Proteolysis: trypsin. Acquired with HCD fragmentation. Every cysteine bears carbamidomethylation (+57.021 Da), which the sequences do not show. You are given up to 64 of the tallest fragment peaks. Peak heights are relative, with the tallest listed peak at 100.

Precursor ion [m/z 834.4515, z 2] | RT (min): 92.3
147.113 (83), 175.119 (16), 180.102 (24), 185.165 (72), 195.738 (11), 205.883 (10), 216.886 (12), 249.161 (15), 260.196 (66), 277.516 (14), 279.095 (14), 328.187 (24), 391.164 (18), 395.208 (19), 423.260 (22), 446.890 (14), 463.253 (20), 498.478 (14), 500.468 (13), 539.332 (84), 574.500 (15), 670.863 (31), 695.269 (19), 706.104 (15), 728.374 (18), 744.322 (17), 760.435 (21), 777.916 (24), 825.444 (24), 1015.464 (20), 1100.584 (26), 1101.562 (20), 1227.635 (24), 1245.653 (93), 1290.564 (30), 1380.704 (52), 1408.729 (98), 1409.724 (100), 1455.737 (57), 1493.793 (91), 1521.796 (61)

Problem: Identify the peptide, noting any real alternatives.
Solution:
1. IVDYLRPETGTYLK (0.99)

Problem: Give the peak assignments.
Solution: 147.113 = y(1), 185.165 = a(2), 260.196 = y(2), 279.095 = internal DY, 328.187 = b(3), 423.260 = y(3), 670.863 = y(11)(2+), 728.374 = y(12)(2+), 760.435 = b(6), 777.916 = y(13)(2+), 825.444 = p-H2O(2+), 1227.635 = b(11)-H2O, 1245.653 = b(11), 1455.737 = y(12), 1493.793 = a(13), 1521.796 = b(13)